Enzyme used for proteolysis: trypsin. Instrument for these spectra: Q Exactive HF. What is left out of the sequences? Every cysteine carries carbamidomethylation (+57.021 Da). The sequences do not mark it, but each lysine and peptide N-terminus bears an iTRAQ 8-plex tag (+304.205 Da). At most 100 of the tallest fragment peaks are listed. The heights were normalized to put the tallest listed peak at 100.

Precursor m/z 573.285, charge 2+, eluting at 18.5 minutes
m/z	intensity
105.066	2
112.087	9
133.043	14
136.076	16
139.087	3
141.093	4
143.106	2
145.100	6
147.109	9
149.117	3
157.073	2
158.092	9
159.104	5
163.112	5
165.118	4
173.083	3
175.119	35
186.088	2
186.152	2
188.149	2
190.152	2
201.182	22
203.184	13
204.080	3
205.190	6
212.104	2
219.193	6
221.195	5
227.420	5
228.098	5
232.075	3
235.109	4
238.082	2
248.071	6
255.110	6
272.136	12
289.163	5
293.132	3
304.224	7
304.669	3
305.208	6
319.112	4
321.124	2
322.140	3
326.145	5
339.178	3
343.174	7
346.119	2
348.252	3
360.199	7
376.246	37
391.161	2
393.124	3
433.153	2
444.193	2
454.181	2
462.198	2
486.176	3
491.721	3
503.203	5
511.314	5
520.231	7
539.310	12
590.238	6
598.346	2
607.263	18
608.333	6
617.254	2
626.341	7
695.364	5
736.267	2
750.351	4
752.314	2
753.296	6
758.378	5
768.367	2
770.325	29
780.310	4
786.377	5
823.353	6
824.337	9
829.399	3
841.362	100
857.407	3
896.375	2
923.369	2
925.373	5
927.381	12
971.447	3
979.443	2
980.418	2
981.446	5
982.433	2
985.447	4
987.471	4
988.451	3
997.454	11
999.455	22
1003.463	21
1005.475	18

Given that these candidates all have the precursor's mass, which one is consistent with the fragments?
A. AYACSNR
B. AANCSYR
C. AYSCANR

C
The matched b and y ions number 8 for A, 4 for B and 12 for C.

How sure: confident, 99%
Ion assignments:
- y1, 175.12
- y2, 289.16
- y3, 360.20
- y4, 520.23
- y5, 607.26
- y6, 770.33
- b1, 376.25
- b2, 539.31
- b3, 626.34
- b4, 786.38
- b5, 857.41
- b6, 971.45
- y1-NH3, 158.09
- y2-NH3, 272.14
- y3-NH3, 343.17
- y4-NH3, 503.20
- y5-NH3, 590.24
- y6-H2O, 752.31
- y6-NH3, 753.30
- b3-H2O, 608.33
- b4-H2O, 768.37
- a1, 348.25
- a2, 511.31
- a3, 598.35
- a4, 758.38
- internal CAN, 346.12
- immonium R-NH3, 112.09
- immonium C(cam), 133.04
- immonium Y, 136.08